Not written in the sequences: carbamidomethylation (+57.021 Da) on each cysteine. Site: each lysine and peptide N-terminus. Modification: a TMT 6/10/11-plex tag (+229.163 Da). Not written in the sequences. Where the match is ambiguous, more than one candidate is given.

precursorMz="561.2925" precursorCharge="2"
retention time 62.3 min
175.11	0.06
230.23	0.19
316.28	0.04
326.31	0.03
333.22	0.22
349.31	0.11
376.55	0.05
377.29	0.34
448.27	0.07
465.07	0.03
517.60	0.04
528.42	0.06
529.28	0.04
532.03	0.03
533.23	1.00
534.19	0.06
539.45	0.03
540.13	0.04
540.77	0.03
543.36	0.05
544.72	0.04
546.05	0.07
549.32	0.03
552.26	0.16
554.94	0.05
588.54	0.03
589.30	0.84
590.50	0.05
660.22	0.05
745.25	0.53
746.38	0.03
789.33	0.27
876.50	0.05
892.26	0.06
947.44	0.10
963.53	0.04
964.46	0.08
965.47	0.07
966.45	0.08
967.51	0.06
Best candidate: FPDAESAR
Reliability: confident
Mods: only the fixed ones
Chemical formula: C46[13C]4H77N12[15N]O16
Neutral mass: 1120.570 Da
Ions assigned: 175.11 y1 | 333.22 y3 | 349.31 a1 | 377.29 b1 | 533.23 y5 | 534.19 y5 isotope | 552.26 precursor-H2O++ | 589.30 b3 | 590.50 b3 isotope | 660.22 b4 | 745.25 y7 | 746.38 y7 isotope | 789.33 b5 | 876.50 b6 | 947.44 b7

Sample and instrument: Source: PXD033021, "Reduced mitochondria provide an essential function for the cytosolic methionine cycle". Taxon: Paratrimastix pyriformis. The sample: material: cells; tmt channels: differential centrifugation subcellular fractions (LOPIT). Protease used: trypsin. MS/MS on Orbitrap Fusion, fragmentation by CID. Low-resolution MS/MS; allow 0.5 m/z on fragment masses.